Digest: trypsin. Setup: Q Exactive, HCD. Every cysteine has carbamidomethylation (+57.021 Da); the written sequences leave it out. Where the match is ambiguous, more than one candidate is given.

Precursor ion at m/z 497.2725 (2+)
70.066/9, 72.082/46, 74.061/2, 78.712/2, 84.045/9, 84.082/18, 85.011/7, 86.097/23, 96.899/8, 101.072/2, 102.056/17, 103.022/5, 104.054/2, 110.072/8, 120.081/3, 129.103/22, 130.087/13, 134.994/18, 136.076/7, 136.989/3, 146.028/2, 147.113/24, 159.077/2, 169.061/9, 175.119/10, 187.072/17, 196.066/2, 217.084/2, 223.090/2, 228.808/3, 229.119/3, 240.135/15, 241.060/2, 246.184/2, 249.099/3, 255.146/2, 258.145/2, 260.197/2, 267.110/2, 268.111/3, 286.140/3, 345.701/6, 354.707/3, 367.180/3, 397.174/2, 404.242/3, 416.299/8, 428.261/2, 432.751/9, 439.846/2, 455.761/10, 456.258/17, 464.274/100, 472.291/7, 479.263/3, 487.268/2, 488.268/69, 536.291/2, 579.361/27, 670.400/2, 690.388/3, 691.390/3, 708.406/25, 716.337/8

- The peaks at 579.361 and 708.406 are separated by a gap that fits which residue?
  The difference is 129.045, which corresponds to glutamate (E), residue mass 129.043.

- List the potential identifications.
  1. EGVEYRIK	99%

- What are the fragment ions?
  72.082  V immonium
84.045  E-H2O immonium
84.082  K-NH3 immonium
86.097  L/I immonium
102.056  a1
129.103  y1-H2O
130.087  y1-NH3
136.076  Y immonium
147.113  y1
159.077  a2
169.061  b2-H2O
187.072  b2
229.119  internal-VE
258.145  a3
260.197  y2
286.140  b3
345.701  y5-H2O 2+
354.707  y5 2+
397.174  b4-H2O
404.242  y6 2+
416.299  y3
432.751  y7 2+
488.268  precursor-H2O 2+
579.361  y4
690.388  y5-H2O
708.406  y5
716.337  b6-H2O

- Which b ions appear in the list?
  b2 and b3.